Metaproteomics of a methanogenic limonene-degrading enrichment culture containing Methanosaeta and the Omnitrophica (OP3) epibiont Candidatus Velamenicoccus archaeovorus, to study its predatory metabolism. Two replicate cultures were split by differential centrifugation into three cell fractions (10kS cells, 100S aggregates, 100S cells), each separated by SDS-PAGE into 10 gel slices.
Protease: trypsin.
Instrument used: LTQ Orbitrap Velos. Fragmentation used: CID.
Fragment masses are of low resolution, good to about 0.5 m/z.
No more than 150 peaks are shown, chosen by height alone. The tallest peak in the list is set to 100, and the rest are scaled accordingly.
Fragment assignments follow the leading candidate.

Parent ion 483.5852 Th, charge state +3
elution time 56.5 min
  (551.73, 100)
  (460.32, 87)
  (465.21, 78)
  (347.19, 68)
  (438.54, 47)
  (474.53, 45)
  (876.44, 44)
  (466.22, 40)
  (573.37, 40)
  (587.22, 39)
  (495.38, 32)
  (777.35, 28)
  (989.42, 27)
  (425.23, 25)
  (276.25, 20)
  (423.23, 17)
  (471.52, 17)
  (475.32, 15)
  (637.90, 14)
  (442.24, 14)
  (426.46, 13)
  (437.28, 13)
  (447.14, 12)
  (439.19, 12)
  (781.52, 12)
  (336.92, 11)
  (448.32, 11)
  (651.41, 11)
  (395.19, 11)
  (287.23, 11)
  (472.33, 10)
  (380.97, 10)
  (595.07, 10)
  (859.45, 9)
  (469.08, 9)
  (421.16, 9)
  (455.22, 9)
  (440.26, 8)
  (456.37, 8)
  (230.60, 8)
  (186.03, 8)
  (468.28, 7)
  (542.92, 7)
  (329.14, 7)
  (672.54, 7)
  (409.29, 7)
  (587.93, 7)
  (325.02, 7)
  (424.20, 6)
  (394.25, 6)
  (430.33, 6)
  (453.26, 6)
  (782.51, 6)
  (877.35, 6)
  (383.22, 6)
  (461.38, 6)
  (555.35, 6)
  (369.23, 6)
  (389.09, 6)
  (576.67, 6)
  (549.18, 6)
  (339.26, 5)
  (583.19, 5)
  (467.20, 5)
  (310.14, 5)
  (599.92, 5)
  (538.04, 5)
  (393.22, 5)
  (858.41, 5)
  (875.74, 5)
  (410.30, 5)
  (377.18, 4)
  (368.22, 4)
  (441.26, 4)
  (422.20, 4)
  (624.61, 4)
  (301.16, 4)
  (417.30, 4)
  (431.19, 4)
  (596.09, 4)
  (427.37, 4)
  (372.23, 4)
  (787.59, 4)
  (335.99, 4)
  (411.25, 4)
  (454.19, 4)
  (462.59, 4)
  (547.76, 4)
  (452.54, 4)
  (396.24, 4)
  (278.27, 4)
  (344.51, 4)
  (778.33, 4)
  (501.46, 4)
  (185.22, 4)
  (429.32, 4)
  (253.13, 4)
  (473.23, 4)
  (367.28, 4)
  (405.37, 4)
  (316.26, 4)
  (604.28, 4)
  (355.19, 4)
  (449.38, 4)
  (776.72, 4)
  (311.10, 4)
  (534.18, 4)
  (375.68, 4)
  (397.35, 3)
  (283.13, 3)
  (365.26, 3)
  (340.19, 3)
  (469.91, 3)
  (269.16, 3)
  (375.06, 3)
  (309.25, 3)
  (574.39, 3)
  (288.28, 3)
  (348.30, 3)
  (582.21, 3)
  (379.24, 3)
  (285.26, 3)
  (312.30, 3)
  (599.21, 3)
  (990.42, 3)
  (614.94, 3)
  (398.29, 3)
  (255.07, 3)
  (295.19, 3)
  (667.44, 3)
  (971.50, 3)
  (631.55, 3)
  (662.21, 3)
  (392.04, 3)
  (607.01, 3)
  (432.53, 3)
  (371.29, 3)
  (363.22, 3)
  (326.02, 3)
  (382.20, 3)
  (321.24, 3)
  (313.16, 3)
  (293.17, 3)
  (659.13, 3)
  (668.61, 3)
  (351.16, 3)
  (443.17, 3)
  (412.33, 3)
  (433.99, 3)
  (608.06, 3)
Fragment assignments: 276.25 is y2+; 347.19 is y3+; 460.32 is y4+; 573.37 is y5+; 287.23 is y5++; 672.54 is y6+; 336.92 is y6++; 787.59 is y7+; 549.18 is b5+; 777.35 is b7+; 876.44 is b8+; 438.54 is b8++; 989.42 is b9+; 495.38 is b9++; 587.22 is b11++; 637.90 is b12++; 551.73 is b10++ or y10++; 461.38 is y4+ 13C; 574.39 is y5+ 13C; 778.33 is b7+ 13C; 877.35 is b8+ 13C; 990.42 is b9+ 13C
Interpretation: MTDSNLDVLLATR, 99%
Modified residues: none
Theoretical neutral mass: 1447.7341 Da
Error: -0.2 ppm
Bond coverage: 8 of 12
Residues whose order the peaks leave open: M1-N5